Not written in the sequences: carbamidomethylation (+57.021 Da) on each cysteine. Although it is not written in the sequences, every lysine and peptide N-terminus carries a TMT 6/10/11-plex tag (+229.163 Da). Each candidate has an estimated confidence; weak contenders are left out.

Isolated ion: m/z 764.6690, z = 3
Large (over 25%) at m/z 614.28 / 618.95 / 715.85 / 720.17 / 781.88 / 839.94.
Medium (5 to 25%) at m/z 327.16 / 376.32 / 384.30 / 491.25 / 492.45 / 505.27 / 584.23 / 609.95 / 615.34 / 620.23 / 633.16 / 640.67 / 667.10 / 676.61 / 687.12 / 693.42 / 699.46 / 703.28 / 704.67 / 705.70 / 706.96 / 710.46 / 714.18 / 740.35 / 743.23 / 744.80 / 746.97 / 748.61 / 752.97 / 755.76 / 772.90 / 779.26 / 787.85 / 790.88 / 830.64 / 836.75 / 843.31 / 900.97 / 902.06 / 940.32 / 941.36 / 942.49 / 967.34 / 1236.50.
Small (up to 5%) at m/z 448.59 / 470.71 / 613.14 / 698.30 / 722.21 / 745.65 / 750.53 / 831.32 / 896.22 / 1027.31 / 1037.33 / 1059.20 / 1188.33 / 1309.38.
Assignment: VDGIPNDSSDS[Phospho]EM[Oxidation]EDK (favoured, 65%); else VDGIPNDSS[Phospho]DSEM[Oxidation]EDK (outside chance, 25%)
The fragments leave the site open.
Observed mass: 2290.985 Da
Ions assigned (best match):
- 614.28: b4
- 839.94: y12++
- 376.32: y1
- 940.32: b7
- 620.23: y3
- 491.25: y2
- 714.18: b12-H3PO4++
- 676.61: y9++
- 384.30: y4++
- 941.36: b7 13C
- 693.42: b5-H2O
- 633.16: y8++
- 836.75: b13++
- 787.85: b13-H3PO4++
- 790.88: y12-H3PO4++
- 584.23: y8-H3PO4++
- 505.27: b8-H2O++
- 1027.31: b8
- 448.59: y5++

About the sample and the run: The biological material was derived from Homo sapiens. The peptides come from proteins digested with trypsin. Peptides were fragmented with CID and the spectra were recorded on Orbitrap Fusion Lumos. The fragment scans are low resolution (about ±0.5 m/z).